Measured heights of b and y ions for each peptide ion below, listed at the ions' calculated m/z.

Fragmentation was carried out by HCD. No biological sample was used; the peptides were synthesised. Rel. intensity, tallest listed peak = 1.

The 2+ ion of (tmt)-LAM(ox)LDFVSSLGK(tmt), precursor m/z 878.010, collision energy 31
<pre>
343.2543 0.90 [b1]
376.2757 0.37 [y1]
414.2914 0.55 [b2]
433.2972 0.55 [y2]
546.3813 0.24 [y3]
561.3268 0.21 [b3]
633.4133 0.31 [y4]
674.4108 0.19 [b4]
720.4453 0.77 [y5]
789.4378 0.62 [b5]
819.5137 0.33 [y6]
936.5062 0.20 [b6]
966.5822 1.00 [y7]
1035.5746 0.28 [b7]
1081.6091 0.41 [y8]
1122.6067 0.05 [b8]
1194.6931 0.28 [y9]
1209.6387 0.05 [b9]
1322.7228 0.12 [b10]
1341.7285 0.06 [y10]
1379.7443 0.10 [b11]
1412.7656 0.23 [y11]
</pre>

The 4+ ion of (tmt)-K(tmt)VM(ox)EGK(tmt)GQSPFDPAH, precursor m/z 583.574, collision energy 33
<pre>
156.0768 1.00 [y1]
227.1139 0.13 [y2]
294.2177 0.02 [b1^2+]
324.1666 0.35 [y3]
343.7519 0.03 [b2^2+]
417.2696 0.02 [b3^2+]
439.1936 0.01 [y4]
459.6228 0.01 [b6^3+]
478.6300 0.01 [b7^3+]
481.7909 0.02 [b4^2+]
521.3162 0.04 [b8^3+]
550.3268 0.14 [b9^3+]
587.4281 0.01 [b1]
631.7006 0.05 [b11^3+]
670.0428 0.80 [b12^3+]
683.3148 0.01 [y6]
702.3938 0.08 [b13^3+]
726.0728 0.13 [b14^3+]
781.4706 0.01 [b8^2+]
824.9866 0.02 [b9^2+]
1004.5607 0.03 [b12^2+]
</pre>

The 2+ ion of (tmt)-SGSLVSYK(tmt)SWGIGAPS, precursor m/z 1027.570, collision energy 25
<pre>
203.1026 0.06 [y2]
317.2022 0.02 [b1]
461.2557 0.01 [b3]
574.3398 0.03 [b4]
640.8843 0.03 [b8^2+]
673.4082 0.06 [b5]
684.4004 0.02 [b9^2+]
687.3461 0.01 [y7]
760.4402 0.02 [b6]
777.4401 0.08 [b10^2+]
805.9507 0.07 [b11^2+]
862.4928 0.30 [b12^2+]
891.0035 0.13 [b13^2+]
923.5035 0.01 [b7]
926.5221 1.00 [b14^2+]
975.0485 0.03 [b15^2+]
1280.7615 0.01 [b8]
1381.7313 0.02 [y11]
</pre>

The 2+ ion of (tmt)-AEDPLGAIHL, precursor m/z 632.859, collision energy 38
<pre>
269.1608 1.00 [y2]
301.2073 0.05 [b1]
382.2449 0.05 [y3]
430.2499 0.06 [b2]
453.2820 0.01 [y4]
510.3035 0.02 [y5]
545.2769 0.49 [b3]
567.3113 0.03 [b9^2+]
642.3297 0.06 [b4]
720.4403 0.03 [y7]
755.4137 0.04 [b5]
812.4351 0.14 [b6]
883.4723 0.35 [b7]
996.5563 0.15 [b8]
</pre>

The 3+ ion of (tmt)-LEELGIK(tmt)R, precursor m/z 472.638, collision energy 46
<pre>
175.1190 0.95 [y1]
266.6920 0.03 [y2^2+]
323.2341 0.02 [y3^2+]
343.2543 0.52 [b1]
351.7448 0.04 [y4^2+]
408.2869 0.21 [y5^2+]
472.2969 0.92 [b2]
472.8082 0.09 [y6^2+]
532.3768 0.02 [y2]
537.3295 0.08 [y7^2+]
601.3395 1.00 [b3]
702.4824 0.08 [y4]
714.4235 0.25 [b4]
771.4450 0.49 [b5]
815.5665 0.04 [y5]
884.5291 0.06 [b6]
944.6090 0.03 [y6]
1073.6516 0.06 [y7]
</pre>

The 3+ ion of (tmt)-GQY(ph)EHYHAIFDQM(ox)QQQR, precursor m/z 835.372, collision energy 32
<pre>
175.1190 0.15 [y1]
287.1917 0.03 [b1]
303.1775 0.06 [y2]
415.2502 0.03 [b2]
431.2361 0.06 [y3]
462.6943 0.57 [b5^2+]
544.2260 0.22 [b6^2+]
559.2947 0.08 [y4]
612.7555 1.00 [b7^2+]
648.2740 0.97 [b8^2+]
658.2799 0.02 [b3]
704.8160 0.51 [b9^2+]
706.3301 0.04 [y5]
709.3357 0.23 [y11^2+]
778.3503 0.17 [b10^2+]
790.8674 0.04 [y12^2+]
834.3887 0.22 [y6]
835.8637 0.84 [b11^2+]
859.3968 0.05 [y13^2+]
899.8930 0.12 [b12^2+]
924.3814 0.32 [b5]
949.4156 0.11 [y7]
973.4107 0.03 [b13^2+]
1087.4447 0.33 [b6]
1096.4840 0.27 [y8]
1101.4692 0.02 [b15^2+]
1209.5681 0.20 [y9]
1280.6052 0.21 [y10]
1417.6641 0.08 [y11]
</pre>

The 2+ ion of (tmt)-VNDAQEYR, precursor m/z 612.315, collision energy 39
<pre>
175.1190 0.48 [y1]
329.2386 0.24 [b1]
338.1823 1.00 [y2]
443.2816 0.11 [b2]
467.2249 0.03 [y3]
558.3085 0.88 [b3]
595.2834 0.04 [y4]
629.3456 0.35 [b4]
666.3206 0.75 [y5]
757.4042 0.35 [b5]
781.3475 0.06 [y6]
886.4468 0.43 [b6]
895.3904 0.22 [y7]
</pre>

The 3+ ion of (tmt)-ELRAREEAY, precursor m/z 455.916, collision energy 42
<pre>
182.0812 0.99 [y1]
253.1183 0.12 [y2]
314.7026 0.28 [b3^2+]
350.2212 0.05 [b4^2+]
359.2128 1.00 [b1]
428.2717 0.07 [b5^2+]
447.7250 0.03 [y7^2+]
472.2969 0.28 [b2]
492.7930 0.08 [b6^2+]
504.2671 0.38 [y8^2+]
667.3046 0.03 [y5]
699.4351 0.11 [b4]
894.4428 0.03 [y7]
</pre>

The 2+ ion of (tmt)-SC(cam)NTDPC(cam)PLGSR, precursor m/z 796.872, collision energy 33
<pre>
175.1190 0.06 [y1]
317.2022 0.05 [b1]
319.1725 0.02 [y3]
477.2329 0.03 [b2]
529.3093 0.04 [y5]
591.2758 0.02 [b3]
692.3235 0.02 [b4]
786.3927 1.00 [y7]
807.3505 0.88 [b5]
1064.4338 0.03 [b7]
</pre>

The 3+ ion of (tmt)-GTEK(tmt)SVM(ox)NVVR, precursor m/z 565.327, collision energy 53
<pre>
175.1190 1.00 [y1]
274.1874 0.10 [y2]
287.1917 0.14 [b1]
373.2558 0.06 [y3]
388.2393 0.14 [b2]
437.7736 0.16 [b4^2+]
481.2896 0.26 [b5^2+]
487.2987 0.10 [y4]
517.2819 0.12 [b3]
530.8238 0.12 [b6^2+]
874.5399 0.03 [b4]
</pre>

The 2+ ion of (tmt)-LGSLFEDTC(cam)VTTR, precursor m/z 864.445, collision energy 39
<pre>
175.1190 0.44 [y1]
276.1666 0.10 [y2]
343.2543 0.44 [b1]
377.2143 0.12 [y3]
400.2757 0.22 [b2]
476.2827 0.08 [y4]
487.3078 0.38 [b3]
600.3918 0.40 [b4]
636.3134 0.06 [y5]
737.3610 1.00 [y6]
747.4603 0.28 [b5]
852.3880 0.19 [y7]
876.5028 0.20 [b6]
981.4306 0.10 [y8]
991.5298 0.46 [b7]
1092.5775 0.11 [b8]
1128.4990 0.13 [y9]
1241.5830 0.07 [y10]
1252.6082 0.11 [b9]
1328.6151 0.07 [y11]
1351.6765 0.05 [b10]
1385.6366 0.30 [y12]
1452.7242 0.02 [b11]
</pre>

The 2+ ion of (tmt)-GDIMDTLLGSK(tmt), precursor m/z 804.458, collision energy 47
<pre>
287.1917 0.11 [b1]
376.2757 0.12 [y1]
402.2186 1.00 [b2]
463.3078 0.06 [y2]
515.3027 0.16 [b3]
520.3292 0.13 [y3]
633.4133 0.05 [y4]
646.3431 0.06 [b4]
746.4974 0.01 [y5]
761.3701 0.28 [b5]
847.5450 0.02 [y6]
862.4178 0.08 [b6]
975.5018 0.02 [b7]
</pre>

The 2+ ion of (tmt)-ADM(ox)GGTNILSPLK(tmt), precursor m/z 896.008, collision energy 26
<pre>
301.2073 0.20 [b1]
376.2757 0.64 [y1]
416.2343 0.76 [b2]
489.3598 0.03 [y2]
563.2697 0.07 [b3]
586.4125 1.00 [y3]
620.2911 0.04 [b4]
673.4446 0.63 [y4]
677.3126 0.04 [b5]
778.3603 0.04 [b6]
786.5287 0.26 [y5]
892.4032 0.07 [b7]
899.6127 0.06 [y6]
1005.4872 0.10 [b8]
1013.6556 0.05 [y7]
1114.7034 0.02 [y8]
1118.5713 0.11 [b9]
1171.7247 0.02 [y9]
1205.6034 0.11 [b10]
1228.7462 0.04 [y10]
1375.7816 0.04 [y11]
1415.7402 0.02 [b12]
</pre>

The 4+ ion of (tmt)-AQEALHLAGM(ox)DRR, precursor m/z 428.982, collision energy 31
<pre>
166.1137 0.37 [y2^2+]
175.1190 0.18 [y1]
223.6271 0.02 [y3^2+]
301.2073 0.15 [b1]
324.4995 0.59 [y8^3+]
325.6556 0.03 [y5^2+]
331.2201 0.22 [y2]
361.1741 0.25 [y6^2+]
362.1942 0.07 [y9^3+]
385.8732 0.06 [y10^3+]
417.7162 0.58 [y7^2+]
440.2479 0.26 [b6^2+]
446.2470 0.03 [y3]
486.2456 0.48 [y8^2+]
496.7899 0.07 [b7^2+]
513.6031 0.01 [b12^3+]
532.3085 0.04 [b8^2+]
542.7877 0.13 [y9^2+]
558.3085 0.88 [b3]
560.8193 0.05 [b9^2+]
578.3062 0.06 [y10^2+]
629.3456 1.00 [b4]
634.3370 0.02 [b10^2+]
642.8275 0.03 [y11^2+]
691.8504 0.03 [b11^2+]
706.8568 0.02 [y12^2+]
721.3410 0.02 [y6]
742.4297 0.73 [b5]
879.4886 0.02 [b6]
</pre>